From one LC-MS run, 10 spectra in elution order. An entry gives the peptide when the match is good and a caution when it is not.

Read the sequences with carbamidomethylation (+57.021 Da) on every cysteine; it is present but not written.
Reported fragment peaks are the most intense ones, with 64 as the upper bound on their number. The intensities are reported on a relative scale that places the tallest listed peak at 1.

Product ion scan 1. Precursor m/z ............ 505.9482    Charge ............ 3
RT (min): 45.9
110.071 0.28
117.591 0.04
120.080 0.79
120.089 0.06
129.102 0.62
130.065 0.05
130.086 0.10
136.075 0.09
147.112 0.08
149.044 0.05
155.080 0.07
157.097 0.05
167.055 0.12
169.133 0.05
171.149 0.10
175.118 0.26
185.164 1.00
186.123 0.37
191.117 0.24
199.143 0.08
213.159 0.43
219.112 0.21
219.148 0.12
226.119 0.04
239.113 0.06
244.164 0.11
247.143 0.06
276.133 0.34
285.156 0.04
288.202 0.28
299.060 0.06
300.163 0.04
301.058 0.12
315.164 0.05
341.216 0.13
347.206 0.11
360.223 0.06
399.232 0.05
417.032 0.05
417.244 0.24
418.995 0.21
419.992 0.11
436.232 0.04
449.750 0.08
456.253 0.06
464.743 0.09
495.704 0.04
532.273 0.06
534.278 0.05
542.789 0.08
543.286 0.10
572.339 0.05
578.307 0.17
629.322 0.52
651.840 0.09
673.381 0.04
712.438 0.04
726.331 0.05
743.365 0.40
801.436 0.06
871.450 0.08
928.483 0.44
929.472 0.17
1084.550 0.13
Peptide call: IVFAGVGKNPDEIR via the M+1 peak - 99%
Modifications: none
Calculated monoisotopic mass: 1513.8253 Da
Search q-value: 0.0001
Source protein: Diaminopimelate decarboxylase (lysA, A0A0K2G781)
Peak labels:
110.071 0.28 [?]
117.591 0.04 [?]
120.080 0.79 [F immonium]
120.089 0.06 [?]
129.102 0.62 [internal GV-CO]
130.065 0.05 [?]
130.086 0.10 [?]
136.075 0.09 [?]
147.112 0.08 [?]
149.044 0.05 [?]
155.080 0.07 [?]
157.097 0.05 [internal GV]
167.055 0.12 [?]
169.133 0.05 [?]
171.149 0.10 [?]
175.118 0.26 [y1]
185.164 1.00 [a2]
186.123 0.37 [internal GK]
191.117 0.24 [internal FA-CO]
199.143 0.08 [?]
213.159 0.43 [b2]
219.112 0.21 [internal FA]
219.148 0.12 [internal VF-CO]
226.119 0.04 [?]
239.113 0.06 [?]
244.164 0.11 [?]
247.143 0.06 [internal VF]
276.133 0.34 [internal FAG]
285.156 0.04 [internal AGVG]
288.202 0.28 [y2]
299.060 0.06 [?]
300.163 0.04 [internal GKN]
301.058 0.12 [?]
315.164 0.05 [y5^2]
341.216 0.13 [?]
347.206 0.11 [?]
360.223 0.06 [b3]
399.232 0.05 [y3-H2O]
417.032 0.05 [?]
417.244 0.24 [y3]
418.995 0.21 [?]
419.992 0.11 [?]
436.232 0.04 [y7^2]
449.750 0.08 [?]
456.253 0.06 [?]
464.743 0.09 [y8^2]
495.704 0.04 [?]
532.273 0.06 [y4]
534.278 0.05 [y10-NH3^2]
542.789 0.08 [y10^2]
543.286 0.10 [y10^2 M+1]
572.339 0.05 [?]
578.307 0.17 [y11^2]
629.322 0.52 [y5]
651.840 0.09 [y12^2]
673.381 0.04 [?]
712.438 0.04 [?]
726.331 0.05 [y6-NH3]
743.365 0.40 [y6]
801.436 0.06 [?]
871.450 0.08 [?]
928.483 0.44 [y8]
929.472 0.17 [?]
1084.550 0.13 [?]

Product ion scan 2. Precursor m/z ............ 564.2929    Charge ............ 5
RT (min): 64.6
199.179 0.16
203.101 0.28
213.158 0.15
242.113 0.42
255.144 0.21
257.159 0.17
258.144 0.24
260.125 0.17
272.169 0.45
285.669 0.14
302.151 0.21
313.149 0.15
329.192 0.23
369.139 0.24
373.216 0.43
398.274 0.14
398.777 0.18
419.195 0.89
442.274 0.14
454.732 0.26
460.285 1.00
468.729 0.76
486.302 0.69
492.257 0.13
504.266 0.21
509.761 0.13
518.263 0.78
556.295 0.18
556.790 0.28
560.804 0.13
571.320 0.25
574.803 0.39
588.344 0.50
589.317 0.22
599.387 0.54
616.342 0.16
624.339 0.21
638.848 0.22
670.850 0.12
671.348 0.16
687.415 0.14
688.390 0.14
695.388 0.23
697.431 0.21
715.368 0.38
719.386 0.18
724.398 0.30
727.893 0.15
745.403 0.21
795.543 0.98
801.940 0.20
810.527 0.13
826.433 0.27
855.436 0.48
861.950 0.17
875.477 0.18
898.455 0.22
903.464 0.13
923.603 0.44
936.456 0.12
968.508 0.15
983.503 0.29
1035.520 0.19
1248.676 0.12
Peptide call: KAEQAGHDVVIVTSDKDMYQLLTPR via the M+3 peak - 85%
Modifications: none
Calculated monoisotopic mass: 2813.4382 Da
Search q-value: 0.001
Source protein: DNA polymerase I (polA, A0A0K2GIU7)
Peak labels:
199.179 0.16 [?]
203.101 0.28 [?]
213.158 0.15 [?]
242.113 0.42 [?]
255.144 0.21 [y2-NH3]
257.159 0.17 [?]
258.144 0.24 [?]
260.125 0.17 [?]
272.169 0.45 [y2]
285.669 0.14 [?]
302.151 0.21 [?]
313.149 0.15 [?]
329.192 0.23 [?]
369.139 0.24 [?]
373.216 0.43 [y3]
398.274 0.14 [?]
398.777 0.18 [?]
419.195 0.89 [b8^2]
442.274 0.14 [?]
454.732 0.26 [?]
460.285 1.00 [?]
468.729 0.76 [b9^2]
486.302 0.69 [y4]
492.257 0.13 [?]
504.266 0.21 [?]
509.761 0.13 [?]
518.263 0.78 [b10^2]
556.295 0.18 [?]
556.790 0.28 [?]
560.804 0.13 [?]
571.320 0.25 [?]
574.803 0.39 [b11^2]
588.344 0.50 [?]
589.317 0.22 [?]
599.387 0.54 [y5]
616.342 0.16 [?]
624.339 0.21 [b12^2]
638.848 0.22 [?]
670.850 0.12 [?]
671.348 0.16 [?]
687.415 0.14 [?]
688.390 0.14 [?]
695.388 0.23 [?]
697.431 0.21 [?]
715.368 0.38 [?]
719.386 0.18 [?]
724.398 0.30 [?]
727.893 0.15 [?]
745.403 0.21 [?]
795.543 0.98 [?]
801.940 0.20 [?]
810.527 0.13 [?]
826.433 0.27 [?]
855.436 0.48 [?]
861.950 0.17 [?]
875.477 0.18 [?]
898.455 0.22 [?]
903.464 0.13 [?]
923.603 0.44 [?]
936.456 0.12 [b9]
968.508 0.15 [?]
983.503 0.29 [?]
1035.520 0.19 [b10]
1248.676 0.12 [?]

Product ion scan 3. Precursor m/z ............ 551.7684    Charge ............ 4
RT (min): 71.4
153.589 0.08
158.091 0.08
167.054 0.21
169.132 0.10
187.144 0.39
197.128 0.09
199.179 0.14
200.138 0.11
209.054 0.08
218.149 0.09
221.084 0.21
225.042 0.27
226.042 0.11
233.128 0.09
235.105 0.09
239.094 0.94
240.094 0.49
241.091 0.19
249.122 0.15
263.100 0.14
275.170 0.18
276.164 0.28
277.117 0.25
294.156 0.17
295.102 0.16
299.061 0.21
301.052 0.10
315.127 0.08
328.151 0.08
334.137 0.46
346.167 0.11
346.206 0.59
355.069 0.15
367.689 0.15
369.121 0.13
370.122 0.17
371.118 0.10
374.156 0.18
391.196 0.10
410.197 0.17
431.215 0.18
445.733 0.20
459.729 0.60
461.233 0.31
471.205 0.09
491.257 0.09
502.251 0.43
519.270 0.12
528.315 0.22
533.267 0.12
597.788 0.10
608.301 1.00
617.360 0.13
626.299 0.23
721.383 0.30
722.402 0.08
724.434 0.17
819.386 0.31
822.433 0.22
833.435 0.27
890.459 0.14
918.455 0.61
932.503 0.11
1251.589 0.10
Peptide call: K(fo)HHAPYGVFEGMTIFDAGAK - 80% or (fo)-KHHAPYGVFEGMTIFDAGAK - 10%
Too few site-determining ions to place the modification firmly.
Peak labels, taking the likeliest candidate:
153.589 0.08 [?]
158.091 0.08 [?]
167.054 0.21 [?]
169.132 0.10 [?]
187.144 0.39 [?]
197.128 0.09 [?]
199.179 0.14 [?]
200.138 0.11 [y2-H2O]
209.054 0.08 [?]
218.149 0.09 [y2]
221.084 0.21 [?]
225.042 0.27 [?]
226.042 0.11 [?]
233.128 0.09 [?]
235.105 0.09 [internal FD-CO]
239.094 0.94 [?]
240.094 0.49 [?]
241.091 0.19 [?]
249.122 0.15 [internal FE-CO]
263.100 0.14 [internal FD]
275.170 0.18 [y3]
276.164 0.28 [?]
277.117 0.25 [internal FE]
294.156 0.17 [b2]
295.102 0.16 [?]
299.061 0.21 [?]
301.052 0.10 [?]
315.127 0.08 [internal DAGA]
328.151 0.08 [?]
334.137 0.46 [internal FEG]
346.167 0.11 [?]
346.206 0.59 [y4]
355.069 0.15 [?]
367.689 0.15 [?]
369.121 0.13 [?]
370.122 0.17 [?]
371.118 0.10 [?]
374.156 0.18 [?]
391.196 0.10 [?]
410.197 0.17 [b7^2]
431.215 0.18 [b3]
445.733 0.20 [?]
459.729 0.60 [b8^2]
461.233 0.31 [y5]
471.205 0.09 [?]
491.257 0.09 [?]
502.251 0.43 [b4]
519.270 0.12 [?]
528.315 0.22 [?]
533.267 0.12 [b9^2]
597.788 0.10 [b10^2]
608.301 1.00 [y6]
617.360 0.13 [?]
626.299 0.23 [b11^2]
721.383 0.30 [y7]
722.402 0.08 [?]
724.434 0.17 [?]
819.386 0.31 [b7]
822.433 0.22 [y8]
833.435 0.27 [?]
890.459 0.14 [a8]
918.455 0.61 [b8]
932.503 0.11 [?]
1251.589 0.10 [b11]

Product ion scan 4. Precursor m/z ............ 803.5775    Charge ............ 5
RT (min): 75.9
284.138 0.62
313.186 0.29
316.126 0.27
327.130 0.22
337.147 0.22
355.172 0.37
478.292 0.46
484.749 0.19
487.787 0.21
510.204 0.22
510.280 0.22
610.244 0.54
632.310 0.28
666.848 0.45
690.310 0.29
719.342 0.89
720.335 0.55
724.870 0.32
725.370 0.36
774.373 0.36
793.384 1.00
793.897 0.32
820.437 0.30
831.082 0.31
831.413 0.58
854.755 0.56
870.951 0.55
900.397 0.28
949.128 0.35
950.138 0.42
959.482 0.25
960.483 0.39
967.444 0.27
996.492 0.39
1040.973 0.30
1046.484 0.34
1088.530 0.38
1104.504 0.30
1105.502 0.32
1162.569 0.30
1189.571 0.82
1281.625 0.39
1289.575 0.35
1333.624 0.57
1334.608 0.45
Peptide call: NNSPDAGPGDPGSPWAIGAEEGGHTAVHPELGTLEDFRR via the M+3 peak - 85%
Modifications: none
Calculated monoisotopic mass: 4009.8579 Da
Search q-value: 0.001
Source protein: Alpha-1,4-glucan:maltose-1-phosphate maltosyltransferase (glgE, A0A0K2GI06)
Peak labels:
284.138 0.62 [?]
313.186 0.29 [internal AIGA]
316.126 0.27 [b3]
327.130 0.22 [internal GPGD]
337.147 0.22 [?]
355.172 0.37 [internal PWA]
478.292 0.46 [y3]
484.749 0.19 [?]
487.787 0.21 [?]
510.204 0.22 [b5-H2O]
510.280 0.22 [?]
610.244 0.54 [?]
632.310 0.28 [?]
666.848 0.45 [y11^2]
690.310 0.29 [?]
719.342 0.89 [?]
720.335 0.55 [?]
724.870 0.32 [?]
725.370 0.36 [?]
774.373 0.36 [y21^3]
793.384 1.00 [y22^3]
793.897 0.32 [?]
820.437 0.30 [y14^2]
831.082 0.31 [y23^3]
831.413 0.58 [y23^3 M+1]
854.755 0.56 [y24^3]
870.951 0.55 [y15^2]
900.397 0.28 [?]
949.128 0.35 [y26^3]
950.138 0.42 [?]
959.482 0.25 [y17-NH3^2]
960.483 0.39 [?]
967.444 0.27 [?]
996.492 0.39 [y18^2]
1040.973 0.30 [?]
1046.484 0.34 [?]
1088.530 0.38 [?]
1104.504 0.30 [?]
1105.502 0.32 [?]
1162.569 0.30 [?]
1189.571 0.82 [y22^2]
1281.625 0.39 [y24^2]
1289.575 0.35 [?]
1333.624 0.57 [?]
1334.608 0.45 [?]

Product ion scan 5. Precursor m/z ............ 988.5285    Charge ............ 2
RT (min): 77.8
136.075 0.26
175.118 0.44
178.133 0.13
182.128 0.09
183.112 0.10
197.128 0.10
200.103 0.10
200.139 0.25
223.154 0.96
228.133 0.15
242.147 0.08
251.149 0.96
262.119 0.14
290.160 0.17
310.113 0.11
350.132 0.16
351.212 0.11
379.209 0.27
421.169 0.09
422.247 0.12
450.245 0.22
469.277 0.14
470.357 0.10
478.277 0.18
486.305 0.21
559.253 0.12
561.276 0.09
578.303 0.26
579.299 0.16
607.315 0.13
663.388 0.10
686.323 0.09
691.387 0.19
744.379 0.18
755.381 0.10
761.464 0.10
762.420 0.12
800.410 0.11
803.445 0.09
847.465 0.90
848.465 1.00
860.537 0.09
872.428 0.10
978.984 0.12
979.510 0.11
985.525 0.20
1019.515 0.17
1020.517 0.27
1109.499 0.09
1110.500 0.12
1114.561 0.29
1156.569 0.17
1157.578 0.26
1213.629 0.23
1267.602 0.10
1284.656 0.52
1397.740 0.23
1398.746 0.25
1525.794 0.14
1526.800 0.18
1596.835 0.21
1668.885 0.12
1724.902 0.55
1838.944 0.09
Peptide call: HLGAAQIAVELQHEFVGR via the M+1 peak - 99%
Modifications: none
Calculated monoisotopic mass: 1974.0435 Da
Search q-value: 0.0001
Source protein: Uncharacterized protein (NITMOv2_4428, A0A0K2GIL4)
Peak labels:
136.075 0.26 [?]
175.118 0.44 [y1]
178.133 0.13 [?]
182.128 0.09 [?]
183.112 0.10 [?]
197.128 0.10 [?]
200.103 0.10 [internal AQ]
200.139 0.25 [?]
223.154 0.96 [a2]
228.133 0.15 [?]
242.147 0.08 [internal QI]
251.149 0.96 [b2]
262.119 0.14 [?]
290.160 0.17 [b3-H2O]
310.113 0.11 [?]
350.132 0.16 [?]
351.212 0.11 [a4]
379.209 0.27 [b4]
421.169 0.09 [?]
422.247 0.12 [b9-H2O^2]
450.245 0.22 [b5]
469.277 0.14 [?]
470.357 0.10 [?]
478.277 0.18 [y4]
486.305 0.21 [?]
559.253 0.12 [?]
561.276 0.09 [b6-NH3]
578.303 0.26 [b6]
579.299 0.16 [?]
607.315 0.13 [y5]
663.388 0.10 [a7]
686.323 0.09 [?]
691.387 0.19 [b7]
744.379 0.18 [y6]
755.381 0.10 [?]
761.464 0.10 [?]
762.420 0.12 [b8]
800.410 0.11 [?]
803.445 0.09 [?]
847.465 0.90 [?]
848.465 1.00 [?]
860.537 0.09 [?]
872.428 0.10 [y7]
978.984 0.12 [?]
979.510 0.11 [p-NH3^2]
985.525 0.20 [y8]
1019.515 0.17 [?]
1020.517 0.27 [?]
1109.499 0.09 [?]
1110.500 0.12 [?]
1114.561 0.29 [y9]
1156.569 0.17 [?]
1157.578 0.26 [?]
1213.629 0.23 [y10]
1267.602 0.10 [?]
1284.656 0.52 [y11]
1397.740 0.23 [y12]
1398.746 0.25 [y12 M+1]
1525.794 0.14 [y13]
1526.800 0.18 [y13 M+1]
1596.835 0.21 [y14]
1668.885 0.12 [?]
1724.902 0.55 [y16]
1838.944 0.09 [?]

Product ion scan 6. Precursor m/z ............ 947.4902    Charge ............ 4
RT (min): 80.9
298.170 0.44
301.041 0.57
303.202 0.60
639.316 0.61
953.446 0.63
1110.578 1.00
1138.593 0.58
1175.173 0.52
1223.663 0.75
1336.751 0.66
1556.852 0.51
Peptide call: GAPASPLPHSAQSGSGSGIIIDQTGYILTNNHLVEGVK via the M+1 peak - 60%
Peak labels:
298.170 0.44 [?]
301.041 0.57 [?]
303.202 0.60 [y3]
639.316 0.61 [?]
953.446 0.63 [?]
1110.578 1.00 [y10]
1138.593 0.58 [?]
1175.173 0.52 [?]
1223.663 0.75 [y11]
1336.751 0.66 [y12]
1556.852 0.51 [y14]

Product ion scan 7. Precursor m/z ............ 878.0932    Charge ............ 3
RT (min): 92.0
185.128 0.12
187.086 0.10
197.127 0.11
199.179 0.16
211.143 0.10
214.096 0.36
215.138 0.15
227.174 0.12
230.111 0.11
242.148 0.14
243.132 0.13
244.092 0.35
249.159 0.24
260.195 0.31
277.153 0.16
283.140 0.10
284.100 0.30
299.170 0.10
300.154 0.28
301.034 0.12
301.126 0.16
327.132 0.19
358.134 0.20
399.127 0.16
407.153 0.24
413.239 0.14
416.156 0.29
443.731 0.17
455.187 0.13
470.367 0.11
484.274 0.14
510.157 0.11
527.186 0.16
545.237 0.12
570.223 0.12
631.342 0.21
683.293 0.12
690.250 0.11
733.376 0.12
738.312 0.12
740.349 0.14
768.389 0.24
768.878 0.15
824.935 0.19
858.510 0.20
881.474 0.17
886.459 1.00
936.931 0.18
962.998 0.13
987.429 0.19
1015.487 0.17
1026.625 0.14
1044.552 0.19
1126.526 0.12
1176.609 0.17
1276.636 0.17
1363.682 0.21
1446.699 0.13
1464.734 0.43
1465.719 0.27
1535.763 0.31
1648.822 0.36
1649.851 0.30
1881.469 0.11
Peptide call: WNDQYYILATSTMADDRVEVLK via the M+1 peak - 99%
Modifications: none
Calculated monoisotopic mass: 2630.2687 Da
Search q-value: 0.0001
Source protein: Putative Amylo-alpha-1,6-glucosidase (NITMOv2_2514, A0A0K2GEB6)
Peak labels:
185.128 0.12 [?]
187.086 0.10 [?]
197.127 0.11 [?]
199.179 0.16 [?]
211.143 0.10 [?]
214.096 0.36 [?]
215.138 0.15 [?]
227.174 0.12 [?]
230.111 0.11 [?]
242.148 0.14 [?]
243.132 0.13 [?]
244.092 0.35 [?]
249.159 0.24 [?]
260.195 0.31 [y2]
277.153 0.16 [?]
283.140 0.10 [?]
284.100 0.30 [b2-NH3]
299.170 0.10 [?]
300.154 0.28 [?]
301.034 0.12 [?]
301.126 0.16 [b2]
327.132 0.19 [?]
358.134 0.20 [internal NDQ]
399.127 0.16 [b3-NH3]
407.153 0.24 [internal DQY]
413.239 0.14 [?]
416.156 0.29 [b3]
443.731 0.17 [?]
455.187 0.13 [internal QYY]
470.367 0.11 [?]
484.274 0.14 [?]
510.157 0.11 [?]
527.186 0.16 [b4-NH3]
545.237 0.12 [?]
570.223 0.12 [?]
631.342 0.21 [?]
683.293 0.12 [?]
690.250 0.11 [b5-NH3]
733.376 0.12 [?]
738.312 0.12 [?]
740.349 0.14 [?]
768.389 0.24 [y14^2]
768.878 0.15 [?]
824.935 0.19 [y15^2]
858.510 0.20 [y7]
881.474 0.17 [y16^2]
886.459 1.00 [?]
936.931 0.18 [?]
962.998 0.13 [y17^2]
987.429 0.19 [?]
1015.487 0.17 [?]
1026.625 0.14 [?]
1044.552 0.19 [y9]
1126.526 0.12 [?]
1176.609 0.17 [?]
1276.636 0.17 [y11]
1363.682 0.21 [y12]
1446.699 0.13 [y13-H2O]
1464.734 0.43 [y13]
1465.719 0.27 [?]
1535.763 0.31 [y14]
1648.822 0.36 [y15]
1649.851 0.30 [?]
1881.469 0.11 [?]

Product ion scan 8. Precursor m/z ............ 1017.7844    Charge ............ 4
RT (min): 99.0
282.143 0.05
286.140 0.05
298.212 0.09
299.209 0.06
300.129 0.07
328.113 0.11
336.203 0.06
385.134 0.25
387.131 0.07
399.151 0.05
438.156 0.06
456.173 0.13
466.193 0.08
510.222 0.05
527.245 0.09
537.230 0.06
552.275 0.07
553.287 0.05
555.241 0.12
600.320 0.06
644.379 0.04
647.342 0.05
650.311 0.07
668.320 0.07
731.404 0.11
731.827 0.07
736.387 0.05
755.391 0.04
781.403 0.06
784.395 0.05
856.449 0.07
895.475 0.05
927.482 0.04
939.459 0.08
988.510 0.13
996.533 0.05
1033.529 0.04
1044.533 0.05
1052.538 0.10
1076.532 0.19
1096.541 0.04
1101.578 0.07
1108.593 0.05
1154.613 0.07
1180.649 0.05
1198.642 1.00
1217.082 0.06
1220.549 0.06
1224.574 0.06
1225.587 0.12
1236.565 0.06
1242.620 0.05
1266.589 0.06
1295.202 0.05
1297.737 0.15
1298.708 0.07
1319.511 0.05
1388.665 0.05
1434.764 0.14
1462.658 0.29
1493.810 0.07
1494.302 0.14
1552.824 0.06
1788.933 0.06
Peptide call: GPDDAVLLNGQPTTVAQWKDDVIVVHVPLGAESGPMVLK via the M+2 peak - 55% or GPDDAVLLN(deam)GQPTTVAQWKDDVIVVHVPLGAESGPMVLK via the M+1 peak - 25% or GPDDAVLLNGQPTTVAQ(deam)WKDDVIVVHVPLGAESGPMVLK via the M+1 peak - 10%
The extra dalton could be deamidation or an isotope peak.
Source protein: IPT/TIG domain-containing protein (NITMOv2_2480, A0A0K2GD69)
Peak labels, taking the likeliest candidate:
282.143 0.05 [?]
286.140 0.05 [internal DAV]
298.212 0.09 [?]
299.209 0.06 [?]
300.129 0.07 [internal NGQ]
328.113 0.11 [internal PDD]
336.203 0.06 [internal VVH]
385.134 0.25 [b4]
387.131 0.07 [?]
399.151 0.05 [internal PDDA]
438.156 0.06 [b5-H2O]
456.173 0.13 [b5]
466.193 0.08 [?]
510.222 0.05 [?]
527.245 0.09 [a6]
537.230 0.06 [b6-H2O]
552.275 0.07 [?]
553.287 0.05 [?]
555.241 0.12 [b6]
600.320 0.06 [?]
644.379 0.04 [y6]
647.342 0.05 [?]
650.311 0.07 [b7-H2O]
668.320 0.07 [b7]
731.404 0.11 [y7]
731.827 0.07 [?]
736.387 0.05 [?]
755.391 0.04 [?]
781.403 0.06 [b8]
784.395 0.05 [?]
856.449 0.07 [?]
895.475 0.05 [?]
927.482 0.04 [?]
939.459 0.08 [?]
988.510 0.13 [y10]
996.533 0.05 [b19^2]
1033.529 0.04 [?]
1044.533 0.05 [?]
1052.538 0.10 [?]
1076.532 0.19 [?]
1096.541 0.04 [?]
1101.578 0.07 [y11]
1108.593 0.05 [?]
1154.613 0.07 [?]
1180.649 0.05 [y12-H2O]
1198.642 1.00 [y12]
1217.082 0.06 [?]
1220.549 0.06 [?]
1224.574 0.06 [?]
1225.587 0.12 [?]
1236.565 0.06 [?]
1242.620 0.05 [?]
1266.589 0.06 [?]
1295.202 0.05 [?]
1297.737 0.15 [y13]
1298.708 0.07 [?]
1319.511 0.05 [?]
1388.665 0.05 [?]
1434.764 0.14 [y14]
1462.658 0.29 [?]
1493.810 0.07 [y28^2]
1494.302 0.14 [y28^2 M+1]
1552.824 0.06 [?]
1788.933 0.06 [b35^2]

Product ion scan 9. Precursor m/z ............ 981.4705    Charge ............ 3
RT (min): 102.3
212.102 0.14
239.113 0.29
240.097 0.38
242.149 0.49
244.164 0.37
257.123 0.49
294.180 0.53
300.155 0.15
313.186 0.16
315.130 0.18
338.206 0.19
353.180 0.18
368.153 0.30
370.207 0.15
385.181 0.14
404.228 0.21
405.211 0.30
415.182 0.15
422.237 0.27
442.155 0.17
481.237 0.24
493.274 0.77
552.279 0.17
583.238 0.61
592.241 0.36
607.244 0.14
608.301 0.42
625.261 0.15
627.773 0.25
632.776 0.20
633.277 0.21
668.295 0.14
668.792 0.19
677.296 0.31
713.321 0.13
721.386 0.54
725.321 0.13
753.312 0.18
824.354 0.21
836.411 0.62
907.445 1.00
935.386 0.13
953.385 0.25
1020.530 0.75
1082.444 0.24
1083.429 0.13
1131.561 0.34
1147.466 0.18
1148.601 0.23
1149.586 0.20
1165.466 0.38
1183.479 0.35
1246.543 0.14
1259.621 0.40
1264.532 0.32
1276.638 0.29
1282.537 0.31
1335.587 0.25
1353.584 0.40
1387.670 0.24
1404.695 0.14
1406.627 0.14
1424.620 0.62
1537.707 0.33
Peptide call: ESQDVGHAEETVAALQQQLADLDAQFK via the M+1 peak - 98%
Modifications: none
Calculated monoisotopic mass: 2940.4101 Da
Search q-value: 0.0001
Source protein: ATP-binding protein (NITMOv2_0506, A0A0K2G8N2)
Peak labels:
212.102 0.14 [?]
239.113 0.29 [?]
240.097 0.38 [?]
242.149 0.49 [internal LQ]
244.164 0.37 [?]
257.123 0.49 [internal QQ]
294.180 0.53 [y2]
300.155 0.15 [internal LAD]
313.186 0.16 [internal ALQ]
315.130 0.18 [internal DAQ]
338.206 0.19 [?]
353.180 0.18 [?]
368.153 0.30 [b7-H2O^2]
370.207 0.15 [internal LQQ]
385.181 0.14 [internal QQQ]
404.228 0.21 [y3-H2O]
405.211 0.30 [y3-NH3]
415.182 0.15 [internal ADLD]
422.237 0.27 [y3]
442.155 0.17 [b4-H2O]
481.237 0.24 [?]
493.274 0.77 [y4]
552.279 0.17 [?]
583.238 0.61 [b11-H2O^2]
592.241 0.36 [b11^2]
607.244 0.14 [?]
608.301 0.42 [y5]
625.261 0.15 [?]
627.773 0.25 [?]
632.776 0.20 [b12-H2O^2]
633.277 0.21 [b12-H2O^2 M+1]
668.295 0.14 [b13-H2O^2]
668.792 0.19 [b13-H2O^2 M+1]
677.296 0.31 [b13^2]
713.321 0.13 [?]
721.386 0.54 [y6]
725.321 0.13 [a7]
753.312 0.18 [b7]
824.354 0.21 [b8]
836.411 0.62 [y7]
907.445 1.00 [y8]
935.386 0.13 [b9-H2O]
953.385 0.25 [b9]
1020.530 0.75 [y9]
1082.444 0.24 [b10]
1083.429 0.13 [?]
1131.561 0.34 [y10-NH3]
1147.466 0.18 [?]
1148.601 0.23 [?]
1149.586 0.20 [?]
1165.466 0.38 [b11-H2O]
1183.479 0.35 [b11]
1246.543 0.14 [?]
1259.621 0.40 [y11-NH3]
1264.532 0.32 [b12-H2O]
1276.638 0.29 [y11]
1282.537 0.31 [b12]
1335.587 0.25 [b13-H2O]
1353.584 0.40 [b13]
1387.670 0.24 [y12-NH3]
1404.695 0.14 [y12]
1406.627 0.14 [?]
1424.620 0.62 [b14]
1537.707 0.33 [b15]

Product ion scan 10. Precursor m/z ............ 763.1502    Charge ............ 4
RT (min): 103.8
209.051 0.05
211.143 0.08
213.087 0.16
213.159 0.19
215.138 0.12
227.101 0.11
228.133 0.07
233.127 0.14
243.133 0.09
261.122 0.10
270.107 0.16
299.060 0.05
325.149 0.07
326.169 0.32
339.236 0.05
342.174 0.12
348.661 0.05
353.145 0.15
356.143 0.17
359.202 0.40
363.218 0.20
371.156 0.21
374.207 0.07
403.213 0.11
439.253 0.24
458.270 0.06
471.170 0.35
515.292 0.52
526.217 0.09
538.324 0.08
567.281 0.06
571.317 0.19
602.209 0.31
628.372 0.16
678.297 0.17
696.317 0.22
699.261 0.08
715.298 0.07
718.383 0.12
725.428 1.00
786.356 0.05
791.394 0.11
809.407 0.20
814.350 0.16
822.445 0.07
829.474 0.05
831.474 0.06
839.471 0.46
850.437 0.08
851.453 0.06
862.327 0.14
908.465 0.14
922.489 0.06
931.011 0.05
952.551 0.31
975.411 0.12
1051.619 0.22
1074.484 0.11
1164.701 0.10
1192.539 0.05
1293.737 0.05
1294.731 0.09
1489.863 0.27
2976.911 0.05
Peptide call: VLPEEDMPYLPDGTPVEIVLNPLGVPSR via the M+3 peak - 99%
Modifications: none
Calculated monoisotopic mass: 3045.5733 Da
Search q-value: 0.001
Source protein: DNA-directed RNA polymerase subunit beta (rpoB, A0A0K2GAJ6)
Peak labels:
209.051 0.05 [?]
211.143 0.08 [internal LP]
213.087 0.16 [internal PD]
213.159 0.19 [b2]
215.138 0.12 [internal EI-CO]
227.101 0.11 [internal PE]
228.133 0.07 [internal LN]
233.127 0.14 [internal PY-CO]
243.133 0.09 [internal EI]
261.122 0.10 [internal PY]
270.107 0.16 [internal PDG]
299.060 0.05 [?]
325.149 0.07 [?]
326.169 0.32 [internal LPD]
339.236 0.05 [?]
342.174 0.12 [y3-NH3]
348.661 0.05 [?]
353.145 0.15 [?]
356.143 0.17 [internal PEE]
359.202 0.40 [y3]
363.218 0.20 [y7^2]
371.156 0.21 [internal PDGT]
374.207 0.07 [internal PYL]
403.213 0.11 [?]
439.253 0.24 [b4]
458.270 0.06 [y4]
471.170 0.35 [internal PEED]
515.292 0.52 [y5]
526.217 0.09 [?]
538.324 0.08 [internal PVEIV]
567.281 0.06 [?]
571.317 0.19 [?]
602.209 0.31 [internal PEEDM]
628.372 0.16 [y6]
678.297 0.17 [?]
696.317 0.22 [?]
699.261 0.08 [internal PEEDMP]
715.298 0.07 [?]
718.383 0.12 [?]
725.428 1.00 [y7]
786.356 0.05 [?]
791.394 0.11 [?]
809.407 0.20 [?]
814.350 0.16 [b7]
822.445 0.07 [y8-NH3]
829.474 0.05 [?]
831.474 0.06 [?]
839.471 0.46 [y8]
850.437 0.08 [?]
851.453 0.06 [?]
862.327 0.14 [?]
908.465 0.14 [?]
922.489 0.06 [?]
931.011 0.05 [?]
952.551 0.31 [y9]
975.411 0.12 [?]
1051.619 0.22 [y10]
1074.484 0.11 [b9]
1164.701 0.10 [y11]
1192.539 0.05 [?]
1293.737 0.05 [y12]
1294.731 0.09 [y12 M+1]
1489.863 0.27 [y14]
2976.911 0.05 [?]

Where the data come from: The biological source of the sample is Nitrospira moscoviensis. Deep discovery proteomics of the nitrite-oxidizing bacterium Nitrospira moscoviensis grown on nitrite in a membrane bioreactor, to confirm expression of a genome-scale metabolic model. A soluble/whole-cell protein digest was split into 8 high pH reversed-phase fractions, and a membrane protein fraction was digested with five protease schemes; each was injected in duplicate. The sample: run type: fraction series; strain: M-1; genome: NZ_CP011801.1; material: cells; medium: NOB mineral salts medium with nitrite; setting: membrane bioreactor, steady state; extract: soluble protein fraction, high pH reversed-phase fractionated; fraction: high pH fraction 6. Digestion was done with trypsin. Run on Q Exactive.